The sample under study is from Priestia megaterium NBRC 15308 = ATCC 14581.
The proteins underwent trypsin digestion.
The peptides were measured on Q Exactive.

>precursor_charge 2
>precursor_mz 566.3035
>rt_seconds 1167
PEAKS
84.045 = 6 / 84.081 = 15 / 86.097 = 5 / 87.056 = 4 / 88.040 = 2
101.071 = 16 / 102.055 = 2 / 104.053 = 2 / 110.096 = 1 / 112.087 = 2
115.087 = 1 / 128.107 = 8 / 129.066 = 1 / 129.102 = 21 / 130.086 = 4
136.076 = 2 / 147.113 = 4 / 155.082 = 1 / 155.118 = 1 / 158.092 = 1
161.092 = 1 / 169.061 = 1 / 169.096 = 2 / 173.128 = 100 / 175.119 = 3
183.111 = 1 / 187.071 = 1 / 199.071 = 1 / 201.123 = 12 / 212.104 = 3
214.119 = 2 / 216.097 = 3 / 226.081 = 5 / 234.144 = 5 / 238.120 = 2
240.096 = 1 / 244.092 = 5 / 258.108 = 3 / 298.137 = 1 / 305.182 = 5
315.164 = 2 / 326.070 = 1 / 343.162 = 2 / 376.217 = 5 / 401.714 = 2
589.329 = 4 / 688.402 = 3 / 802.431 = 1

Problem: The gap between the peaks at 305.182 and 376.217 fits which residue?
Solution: The difference is 71.035, which corresponds to alanine (A), residue mass 71.037.

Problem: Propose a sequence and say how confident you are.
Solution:
* TVNEVNVAASK - 99%

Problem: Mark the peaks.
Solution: a2 173.13, y1-H2O 129.10, K-NH3 immonium 84.08, b2 201.12, E-H2O immonium 84.05, y4 376.22, int(NE) 244.09, int(NE-H2O) 226.08, y3 305.18, y2 234.14, N immonium 87.06, y6 589.33, y1 147.11, y1-NH3 130.09, y7 688.40, int(NE-CO) 216.10, int(VN) 214.12, E immonium 102.06, int(VNE) 343.16, b3 315.16, b3-NH3 298.14, b2-H2O 183.11